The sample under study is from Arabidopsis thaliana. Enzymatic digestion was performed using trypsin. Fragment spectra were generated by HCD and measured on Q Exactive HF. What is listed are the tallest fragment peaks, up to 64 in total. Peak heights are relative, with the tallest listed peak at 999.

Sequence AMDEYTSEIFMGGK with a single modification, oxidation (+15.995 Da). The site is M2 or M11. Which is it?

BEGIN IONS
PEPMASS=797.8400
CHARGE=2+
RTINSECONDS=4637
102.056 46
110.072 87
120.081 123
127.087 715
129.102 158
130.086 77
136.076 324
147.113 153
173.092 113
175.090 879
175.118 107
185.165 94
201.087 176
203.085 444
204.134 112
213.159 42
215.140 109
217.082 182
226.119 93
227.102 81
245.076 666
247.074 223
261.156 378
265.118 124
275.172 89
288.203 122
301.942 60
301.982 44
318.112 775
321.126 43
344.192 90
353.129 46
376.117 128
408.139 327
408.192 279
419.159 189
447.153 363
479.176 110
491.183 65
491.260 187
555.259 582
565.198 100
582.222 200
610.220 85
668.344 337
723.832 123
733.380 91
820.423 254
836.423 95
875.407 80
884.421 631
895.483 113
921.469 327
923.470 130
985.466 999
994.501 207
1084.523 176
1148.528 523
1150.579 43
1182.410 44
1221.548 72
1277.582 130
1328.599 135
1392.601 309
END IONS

Assigned site M11: AMDEYTSEIFM[Oxidation]GGK. The site that agrees with b3 at 318.112, y8 at 884.421 and y9 at 985.466 is M11 and not M2.

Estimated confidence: 99%
Peak assignments: 102.06: immonium E, 120.08: immonium F, 129.10: y1-H2O, 130.09: y1-NH3, 136.08: immonium Y, 147.11: y1, 175.09: a2, 203.09: b2, 204.13: y2, 217.08: internal-SE, 245.08: internal-DE, 247.07: internal-MD, 261.16: y3, 265.12: internal-YT, 318.11: b3, 344.19: y4-CH4SO, 376.12: internal-MDE, 408.14: internal-DEY, 408.19: y4, 419.16: a4, 447.15: b4, 491.26: y5-CH4SO, 555.26: y5, 582.22: a5, 610.22: b5, 668.34: y6, 820.42: y8-CH4SO, 884.42: y8, 921.47: y9-CH4SO, 985.47: y9, 1148.53: y10, 1277.58: y11, 1328.60: y12-CH4SO, 1392.60: y12